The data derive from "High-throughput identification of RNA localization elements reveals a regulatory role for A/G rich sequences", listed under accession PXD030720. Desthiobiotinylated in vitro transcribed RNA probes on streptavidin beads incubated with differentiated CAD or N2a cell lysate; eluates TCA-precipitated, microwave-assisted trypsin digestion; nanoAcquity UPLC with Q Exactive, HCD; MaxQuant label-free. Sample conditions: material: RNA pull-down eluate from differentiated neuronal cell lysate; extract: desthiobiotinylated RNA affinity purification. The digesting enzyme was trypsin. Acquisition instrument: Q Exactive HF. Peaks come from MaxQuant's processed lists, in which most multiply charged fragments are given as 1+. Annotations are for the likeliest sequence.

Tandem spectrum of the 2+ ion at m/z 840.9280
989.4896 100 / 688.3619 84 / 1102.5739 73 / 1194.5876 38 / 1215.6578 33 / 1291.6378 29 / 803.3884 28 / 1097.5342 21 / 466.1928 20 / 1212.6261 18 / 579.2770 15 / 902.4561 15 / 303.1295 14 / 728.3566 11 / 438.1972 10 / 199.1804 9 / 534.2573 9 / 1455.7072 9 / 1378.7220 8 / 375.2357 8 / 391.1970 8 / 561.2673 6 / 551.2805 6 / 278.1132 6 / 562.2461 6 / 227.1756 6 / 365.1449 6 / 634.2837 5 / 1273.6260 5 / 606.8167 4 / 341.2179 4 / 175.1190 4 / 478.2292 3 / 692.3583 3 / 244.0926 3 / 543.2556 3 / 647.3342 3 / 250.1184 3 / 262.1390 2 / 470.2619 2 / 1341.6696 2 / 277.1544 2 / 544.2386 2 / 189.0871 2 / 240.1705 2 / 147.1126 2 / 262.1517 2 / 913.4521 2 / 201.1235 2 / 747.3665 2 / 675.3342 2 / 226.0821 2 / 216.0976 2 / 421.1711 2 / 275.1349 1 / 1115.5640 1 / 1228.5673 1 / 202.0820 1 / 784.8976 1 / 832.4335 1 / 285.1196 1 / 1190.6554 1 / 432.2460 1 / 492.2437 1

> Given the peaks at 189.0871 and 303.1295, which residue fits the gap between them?
Here the gap is 114.0424, a match for asparagine (N) with its residue mass of 114.0429.

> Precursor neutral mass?
Result 1679.841 Da; calc: (m/z − 1.00728) × 2.

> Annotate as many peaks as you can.
175.1190 -> y1+, 262.1517 -> y2+, 375.2357 -> y3+, 688.3619 -> y6+, 803.3884 -> y7+, 902.4561 -> y8+, 989.4896 -> y9+, 1102.5739 -> y10+, 1215.6578 -> y11+, 1378.7220 -> y12+, 189.0871 -> b2+, 303.1295 -> b3+, 466.1928 -> b4+, 579.2770 -> b5+, 692.3583 -> b6+, 285.1196 -> b3-H2O+, 561.2673 -> b5-H2O+, 562.2461 -> b5-NH3+, 675.3342 -> b6-NH3+, 275.1349 -> a3+, 438.1972 -> a4+, 551.2805 -> a5+, 199.1804 -> int(LI-CO), 201.1235 -> int(IS), 202.0820 -> int(SN), 227.1756 -> int(LI), 250.1184 -> int(NY-CO), 277.1544 -> int(YL), 278.1132 -> int(NY), 365.1449 -> int(SNY), 391.1970 -> int(NYL), 478.2292 -> int(SNYL)

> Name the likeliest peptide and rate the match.
TSNYLISVDPTDLSR
Match confidence: 99%

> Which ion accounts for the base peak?
The signal at m/z 989.4896 corresponds to y9+, namely the last 9 residues (SVDPTDLSR), charge 1+.